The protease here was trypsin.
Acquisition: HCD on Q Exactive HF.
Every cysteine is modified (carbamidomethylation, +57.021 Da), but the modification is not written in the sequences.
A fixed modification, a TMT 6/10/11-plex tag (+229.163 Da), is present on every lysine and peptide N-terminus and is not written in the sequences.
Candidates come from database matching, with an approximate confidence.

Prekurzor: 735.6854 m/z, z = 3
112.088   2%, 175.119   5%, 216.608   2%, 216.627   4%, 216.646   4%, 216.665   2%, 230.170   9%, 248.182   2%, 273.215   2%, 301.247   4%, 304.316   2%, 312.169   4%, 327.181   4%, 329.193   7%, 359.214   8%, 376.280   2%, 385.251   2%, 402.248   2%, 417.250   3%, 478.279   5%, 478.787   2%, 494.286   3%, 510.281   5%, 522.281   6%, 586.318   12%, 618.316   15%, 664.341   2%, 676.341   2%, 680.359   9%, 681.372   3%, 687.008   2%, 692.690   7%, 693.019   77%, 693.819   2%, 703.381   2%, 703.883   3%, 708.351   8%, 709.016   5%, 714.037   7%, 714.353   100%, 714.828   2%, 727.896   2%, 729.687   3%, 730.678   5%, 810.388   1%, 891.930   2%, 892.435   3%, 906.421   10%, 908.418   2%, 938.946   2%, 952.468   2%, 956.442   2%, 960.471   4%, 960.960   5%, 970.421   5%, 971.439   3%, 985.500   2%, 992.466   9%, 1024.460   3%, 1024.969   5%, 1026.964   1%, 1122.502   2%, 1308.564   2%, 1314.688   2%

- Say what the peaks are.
  175.119 y(1), 329.193 y(3), 417.250 y(5)²⁺, 510.281 y(7)²⁺, 618.316 y(9)²⁺, 359.214 b(1), 522.281 b(2), 708.351 b(3), 970.421 b(5), 938.946 b(11)²⁺, 312.169 y(3)-NH3, 385.251 y(5)-CH4SO²⁺, 478.279 y(7)-CH4SO²⁺, 586.318 y(9)-CH4SO²⁺, 906.421 b(5)-CH4SO, 1122.502 b(7)-CH4SO, 1308.564 b(9)-CH4SO, 494.286 a(2), 680.359 a(3), 714.353 p-CH4SO³⁺, 729.687 p-H2O³⁺, 112.088 imm R-NH3, 230.170 tag ion

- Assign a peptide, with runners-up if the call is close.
  EYWM[+15.9949]DSEGEM[+15.9949]KPGR (high, 99%)

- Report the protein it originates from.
  Activated RNA polymerase II transcriptional coactivator p15 (Sub1, Q63396), residues 87 to 100.